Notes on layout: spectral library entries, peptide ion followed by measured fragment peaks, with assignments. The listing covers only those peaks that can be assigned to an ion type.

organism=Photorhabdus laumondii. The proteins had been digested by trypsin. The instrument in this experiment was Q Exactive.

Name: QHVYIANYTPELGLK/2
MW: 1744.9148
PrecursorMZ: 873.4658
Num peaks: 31
129.103 139 y1-18
130.086 80 y1-17
147.113 174 y1
227.102 73 PE internal
237.135 69 HV internal
248.114 446 b2-18
249.098 999 b2-17
266.125 579 b2
317.218 169 y3
347.183 164 b3-18
348.166 580 b3-17
365.193 652 b3
397.208 75 PELG internal
430.303 199 y4
511.231 525 b4-17
528.253 138 b4
623.331 91 b5-18
624.318 184 b5-17
641.344 111 b5
656.398 793 y6
695.352 82 b6-17
757.448 214 y7
864.460 660 precursor-18^2+
864.959 799 precursor-17^2+
865.449 102 precursor-17^2+ isotope
920.508 150 y8
1034.552 316 y9
1105.590 745 y10
1218.673 369 y11
1381.739 720 y12
1480.807 425 y13
Assignment confidence: 0.99

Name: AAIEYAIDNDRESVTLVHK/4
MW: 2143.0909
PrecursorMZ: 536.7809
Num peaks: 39
157.134 302 AI-28 internal
185.129 152 AI internal
197.129 108 TL-18 internal
207.113 209 YA-28 internal
215.139 390 TL internal
235.108 151 YA internal
237.135 64 VH internal
243.134 357 IE internal
256.166 140 b3
265.118 264 EY-28 internal
266.161 194 y2-18
275.103 53 EY-18 internal
284.172 464 y2
293.113 75 EY internal
314.171 49 AIE internal
346.140 86 EYA-18 internal
364.151 63 EYA internal
383.240 151 y3
385.208 91 b4
406.198 66 IEY internal
496.325 90 y4
534.814 55 y9^2+
548.273 57 b5
597.374 197 y5
619.308 58 b6
649.347 278 y11^2+
697.855 117 y12-18^2+
698.353 138 y12-17^2+
706.861 999 y12^2+
754.397 79 y13-18^2+
763.403 637 y13^2+
789.916 80 y14-18^2+
790.415 85 y14-17^2+
798.921 592 y14^2+
871.943 48 y15-17^2+
880.454 348 y15^2+
935.969 46 y16-18^2+
936.472 58 y16-18^2+ isotope
944.975 162 y16^2+
Assignment confidence: 0.99

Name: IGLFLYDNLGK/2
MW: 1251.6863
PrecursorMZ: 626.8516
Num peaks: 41
87.056 39 immonium N
120.081 605 immonium F
129.103 69 y1-18
130.086 30 y1-17
136.076 69 immonium Y
143.118 140 a2
147.113 73 y1
171.113 565 b2
186.124 38 y2-18
200.139 29 NL-28 internal
204.135 265 y2
228.135 35 NL internal
230.078 42 DN internal
233.165 482 LF-28 internal
249.160 26 LY-28 internal
261.160 294 LF internal
277.154 36 LY internal
284.197 552 b3
317.219 143 y3
318.182 364 GLF internal
343.161 35 DNL internal
374.243 32 LFL internal
393.141 156 YDN internal
400.183 26 DNLG internal
403.271 229 a4
414.236 59 y4-17
431.263 465 b4
506.225 137 LYDN internal
529.262 54 y5-17
539.252 43 FLYD internal
546.288 330 y5
617.844 32 precursor-18^2+
691.341 33 y6-18
709.352 999 y6
805.407 39 y7-17
822.436 942 b7
936.479 29 b8
952.474 34 y8-17
969.505 830 y8
1082.588 105 y9
1139.611 455 y10
Assignment confidence: 0.99

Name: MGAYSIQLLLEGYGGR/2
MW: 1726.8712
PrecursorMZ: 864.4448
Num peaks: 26
136.076 408 immonium Y
175.119 114 y1
189.070 308 b2
199.181 77 LL-28 internal
201.124 79 SI internal
227.176 68 LL internal
242.150 87 IQ internal
260.107 721 b3
289.162 164 y3
292.129 67 GAY internal
311.171 75 SIQ-18 internal
329.182 66 SIQ internal
395.176 221 a4
423.170 89 b4
452.225 73 y4
492.194 80 b5-18
509.248 515 y5
638.290 453 y6
846.418 70 b8-18
847.432 66 b8-18 isotope
1088.582 199 y10-17
1105.602 999 y10
1202.611 135 b11-17
1218.688 391 y11
1305.719 580 y12
1468.780 132 y13
Assignment confidence: 0.99

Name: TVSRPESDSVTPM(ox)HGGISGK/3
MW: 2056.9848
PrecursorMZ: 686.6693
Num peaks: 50
147.113 96 y1
173.129 401 a2
186.124 42 y2-18
201.123 199 b2
204.135 157 y2
245.095 99 PM(ox) internal
291.167 205 y3
328.180 102 y7^2+
401.699 59 y8^2+
418.225 263 y9-64^2+
441.219 58 y9-18^2+
444.259 69 b4
450.224 875 y9^2+
461.271 52 y5
468.749 124 y10-64^2+
471.220 158 b9-18^2+
480.226 246 b9^2+
500.748 252 y10^2+
518.294 240 y6
520.755 88 b10-18^2+
571.275 74 b11-18^2+
580.284 283 b11^2+
593.800 62 y12^2+
609.283 58 PM(ox)HGGI internal
655.352 346 y7
665.337 292 precursor-64^3+
670.354 70 b6
680.666 181 precursor-18^3+
738.395 64 y8-64
802.389 77 y8
827.878 54 b16^2+
828.379 72 b16^2+ isotope
835.443 574 y9-64
872.410 368 b8
881.426 58 y9-18
884.420 65 b17^2+
897.445 58 y18-64^2+
899.441 999 y9
918.929 42 b18-18^2+
929.444 105 y18^2+
936.489 117 y10-64
941.434 285 b9-18
959.443 720 b9
1000.489 186 y10
1030.516 169 a10
1058.512 539 b10
1131.566 108 a11
1141.549 128 b11-18
1159.559 528 b11
1403.655 47 b13
Assignment confidence: 0.99

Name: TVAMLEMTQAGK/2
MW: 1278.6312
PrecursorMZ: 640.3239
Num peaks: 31
101.072 117 immonium Q
104.053 32 immonium M
129.103 96 y1-18
130.086 22 y1-17
143.118 34 VA-28 internal
147.113 44 y1
171.113 29 VA internal
173.129 999 a2
175.090 77 AM-28 internal
201.124 512 b2
203.085 87 AM internal
204.135 46 y2
215.139 59 LE-28 internal
217.137 27 ML-28 internal
243.134 31 LE internal
245.132 17 ML internal
254.150 23 b3-18
272.161 329 b3
275.171 80 y3
316.171 26 AML internal
374.175 25 y7-17^2+
386.203 27 y4-17
403.232 45 y4
445.213 29 AMLE internal
504.278 127 y5
635.319 134 y6
746.353 31 y7-18
764.362 225 y7
1008.486 139 y9
1061.510 19 y10-18
1079.524 381 y10
Assignment confidence: 0.99